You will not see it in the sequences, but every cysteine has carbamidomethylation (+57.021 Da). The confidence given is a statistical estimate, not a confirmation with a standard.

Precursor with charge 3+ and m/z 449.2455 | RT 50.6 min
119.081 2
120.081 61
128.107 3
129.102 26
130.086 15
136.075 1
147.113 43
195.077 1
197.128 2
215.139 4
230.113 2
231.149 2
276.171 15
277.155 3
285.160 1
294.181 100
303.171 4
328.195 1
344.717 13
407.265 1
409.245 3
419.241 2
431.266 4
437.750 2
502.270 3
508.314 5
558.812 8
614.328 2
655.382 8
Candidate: TQIEADIRPFR - very high
Calculated monoisotopic mass: 1344.7150 Da
Precursor mass error: -0.2 ppm
Intensity explained: 28%
Backbone bonds with an ion: 5 of 10
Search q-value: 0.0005
Source protein: K(+) efflux antiporter 3 (KIW84_072687, A0A9D4VLY1)
Location: 375-385
Protein's organism: Pisum sativum
Neutral mass: 1344.715 Da
Order taken from the database: T1-Q2, A5-D6, I7-R8, P9-R11
Fragment assignments: immonium F at 120.08 | y(5)(2+) at 344.72 | y(9)(2+) at 558.81 | y(8)(2+) at 502.27 | y(10)-17(2+) at 614.33 | b(2) at 230.11 | y(3) at 419.24 | y(7)(2+) at 437.75

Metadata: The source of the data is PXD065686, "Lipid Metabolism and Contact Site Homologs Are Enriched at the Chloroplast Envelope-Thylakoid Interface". The sample was prepared from Lathyrus oleraceus. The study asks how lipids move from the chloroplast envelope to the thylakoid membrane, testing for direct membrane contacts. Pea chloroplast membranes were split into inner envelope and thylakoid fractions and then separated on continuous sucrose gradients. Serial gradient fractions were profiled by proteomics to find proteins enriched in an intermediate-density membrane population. Recorded for this sample: material: chloroplast membrane fraction; extract: sucrose gradient membrane fraction, in-gel tryptic digest. Proteolysis: trypsin. Which instrument? Orbitrap Eclipse.